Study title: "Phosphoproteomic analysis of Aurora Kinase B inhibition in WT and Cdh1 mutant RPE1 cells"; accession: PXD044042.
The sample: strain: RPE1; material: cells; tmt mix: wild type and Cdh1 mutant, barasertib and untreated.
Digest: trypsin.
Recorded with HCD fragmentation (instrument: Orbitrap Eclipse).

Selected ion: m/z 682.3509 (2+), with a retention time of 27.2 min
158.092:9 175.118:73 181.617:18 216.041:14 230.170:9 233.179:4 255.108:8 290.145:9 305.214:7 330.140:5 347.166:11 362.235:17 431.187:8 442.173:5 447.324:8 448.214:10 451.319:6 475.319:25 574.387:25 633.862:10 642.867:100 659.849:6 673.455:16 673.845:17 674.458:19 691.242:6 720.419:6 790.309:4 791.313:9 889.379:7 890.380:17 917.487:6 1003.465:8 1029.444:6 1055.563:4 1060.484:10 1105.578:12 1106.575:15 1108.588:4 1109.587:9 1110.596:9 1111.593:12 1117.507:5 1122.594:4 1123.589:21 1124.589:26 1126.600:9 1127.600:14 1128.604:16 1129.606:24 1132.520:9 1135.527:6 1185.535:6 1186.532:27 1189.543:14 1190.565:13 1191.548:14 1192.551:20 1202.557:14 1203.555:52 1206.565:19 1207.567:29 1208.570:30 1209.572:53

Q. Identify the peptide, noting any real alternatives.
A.
1. (+304.21)-GIVVY(+79.97)TGDR (99%)

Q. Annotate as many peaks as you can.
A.
* 175.12 = y1+
* 290.15 = y2+
* 347.17 = y3+
* 448.21 = y4+
* 691.24 = y5+
* 790.31 = y6+
* 889.38 = y7+
* 362.24 = b1+
* 475.32 = b2+
* 574.39 = b3+
* 673.46 = b4+
* 158.09 = y1-NH3+
* 330.14 = y3-NH3+
* 431.19 = y4-NH3+
* 447.32 = a2+
* 442.17 = VVY(+79.97) internal
* 216.04 = immonium Y(ph)
* 305.21 = whole tag